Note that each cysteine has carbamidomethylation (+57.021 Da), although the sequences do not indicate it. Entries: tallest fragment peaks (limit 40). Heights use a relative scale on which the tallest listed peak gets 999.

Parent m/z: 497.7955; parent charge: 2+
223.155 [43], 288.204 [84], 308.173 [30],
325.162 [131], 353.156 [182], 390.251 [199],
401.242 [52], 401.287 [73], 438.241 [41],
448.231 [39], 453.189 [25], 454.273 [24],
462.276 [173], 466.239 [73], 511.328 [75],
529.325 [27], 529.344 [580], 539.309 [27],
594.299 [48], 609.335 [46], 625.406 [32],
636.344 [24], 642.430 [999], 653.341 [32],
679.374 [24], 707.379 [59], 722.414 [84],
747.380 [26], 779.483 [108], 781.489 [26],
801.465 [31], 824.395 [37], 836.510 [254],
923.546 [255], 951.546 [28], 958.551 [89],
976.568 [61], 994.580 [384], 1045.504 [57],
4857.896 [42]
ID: ASGHLQILR
Conf.: 99%
Next best: none
Modified residues: none
Elemental formula: C43H75N15O12
Calculated mass: 993.5720 Da
Bond coverage: 7 of 8
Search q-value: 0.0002
Precursor neutral mass: 993.576 Da
Interpreted peaks: 288.20 y2 | 308.17 internal-GHL | 325.16 a4 | 353.16 b4 | 390.25 y6++ | 401.29 y3 | 448.23 b5-H2O | 462.28 y8++ | 466.24 b5 | 529.34 y4 | 594.30 b6 | 625.41 y5-NH3 | 642.43 y5 | 707.38 b7 | 779.48 y6 | 836.51 y7 | 923.55 y8 | 994.58 precursor

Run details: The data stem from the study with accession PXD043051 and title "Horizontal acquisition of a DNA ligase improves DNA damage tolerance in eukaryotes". Sample species: Adineta vaga. Sample details: material: whole animal soluble protein extract. Proteolytic enzyme: trypsin. MS/MS acquired on timsTOF Pro.